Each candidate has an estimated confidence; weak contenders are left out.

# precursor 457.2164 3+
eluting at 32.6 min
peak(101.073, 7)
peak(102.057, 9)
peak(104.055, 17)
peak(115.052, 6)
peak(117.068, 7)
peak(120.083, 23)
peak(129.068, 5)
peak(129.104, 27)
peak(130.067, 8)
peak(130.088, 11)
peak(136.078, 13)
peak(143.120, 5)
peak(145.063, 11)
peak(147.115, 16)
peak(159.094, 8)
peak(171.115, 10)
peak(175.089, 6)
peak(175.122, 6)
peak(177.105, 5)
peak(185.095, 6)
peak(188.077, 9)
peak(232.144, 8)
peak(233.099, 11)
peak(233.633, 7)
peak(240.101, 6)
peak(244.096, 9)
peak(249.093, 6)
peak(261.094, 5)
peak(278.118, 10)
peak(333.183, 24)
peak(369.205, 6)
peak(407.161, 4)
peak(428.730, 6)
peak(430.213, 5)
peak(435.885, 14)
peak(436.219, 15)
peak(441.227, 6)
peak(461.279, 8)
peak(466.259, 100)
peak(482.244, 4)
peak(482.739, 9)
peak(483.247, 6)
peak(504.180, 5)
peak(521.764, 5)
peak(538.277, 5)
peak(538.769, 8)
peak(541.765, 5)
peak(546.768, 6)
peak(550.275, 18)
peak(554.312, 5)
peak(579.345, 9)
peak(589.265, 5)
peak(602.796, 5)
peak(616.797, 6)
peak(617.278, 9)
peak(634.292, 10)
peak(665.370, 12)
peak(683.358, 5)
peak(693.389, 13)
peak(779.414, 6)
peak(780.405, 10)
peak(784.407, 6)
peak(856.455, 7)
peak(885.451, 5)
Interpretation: M(+15.99)EQWNGFKGEK, firm, 98%
Modifications: oxidation on M1 | Molecular formula: C60H88N16O19S | Calculated mass: 1368.6132 Da | Mass error: +10.3 ppm | Explained intensity: 37% | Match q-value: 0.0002 | Source protein: Formate acetyltransferase (pflB, A0AAW8RFT6) | Protein's organism: Carnobacterium divergens | Order not shown by the fragments: M1-Q3, G6-F7, G9-E10
Explained peaks:
peak(101.073, 7) <imm Q>
peak(102.057, 9) <imm E>
peak(104.055, 17) <imm M>
peak(115.052, 6) <?>
peak(117.068, 7) <?>
peak(120.083, 23) <imm F>
peak(129.068, 5) <?>
peak(129.104, 27) <y1-H2O>
peak(130.067, 8) <y2-NH3 2+>
peak(130.088, 11) <y1-NH3>
peak(136.078, 13) <?>
peak(143.120, 5) <?>
peak(145.063, 11) <?>
peak(147.115, 16) <y1>
peak(159.094, 8) <imm W>
peak(171.115, 10) <?>
peak(175.089, 6) <?>
peak(175.122, 6) <?>
peak(177.105, 5) <?>
peak(185.095, 6) <?>
peak(188.077, 9) <?>
peak(232.144, 8) <?>
peak(233.099, 11) <?>
peak(233.633, 7) <?>
peak(240.101, 6) <?>
peak(244.096, 9) <?>
peak(249.093, 6) <a2>
peak(261.094, 5) <?>
peak(278.118, 10) <?>
peak(333.183, 24) <y3>
peak(369.205, 6) <?>
peak(407.161, 4) <?>
peak(428.730, 6) <?>
peak(430.213, 5) <?>
peak(435.885, 14) <prec-CH4SO 3+>
peak(436.219, 15) <prec-CH4SO 3+ iso1>
peak(441.227, 6) <?>
peak(461.279, 8) <y4>
peak(466.259, 100) <?>
peak(482.244, 4) <?>
peak(482.739, 9) <?>
peak(483.247, 6) <y8 2+>
peak(504.180, 5) <?>
peak(521.764, 5) <?>
peak(538.277, 5) <y9-H2O 2+>
peak(538.769, 8) <y9-NH3 2+>
peak(541.765, 5) <?>
peak(546.768, 6) <?>
peak(550.275, 18) <?>
peak(554.312, 5) <?>
peak(579.345, 9) <?>
peak(589.265, 5) <?>
peak(602.796, 5) <y10-H2O 2+>
peak(616.797, 6) <?>
peak(617.278, 9) <?>
peak(634.292, 10) <?>
peak(665.370, 12) <y6>
peak(683.358, 5) <?>
peak(693.389, 13) <?>
peak(779.414, 6) <y7>
peak(780.405, 10) <?>
peak(784.407, 6) <?>
peak(856.455, 7) <?>
peak(885.451, 5) <?>

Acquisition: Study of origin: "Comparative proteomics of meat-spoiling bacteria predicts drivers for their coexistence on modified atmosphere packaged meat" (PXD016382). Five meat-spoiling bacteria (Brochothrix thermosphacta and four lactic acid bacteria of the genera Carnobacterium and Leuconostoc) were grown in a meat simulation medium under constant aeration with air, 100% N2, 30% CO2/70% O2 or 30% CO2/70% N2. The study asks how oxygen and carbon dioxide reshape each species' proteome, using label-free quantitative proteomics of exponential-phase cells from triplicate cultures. Conditions of this sample: material: bacterial cells; medium: meat simulation medium; time: exponential growth phase. Cleaved with trypsin. Acquisition: HCD on Q Exactive HF-X.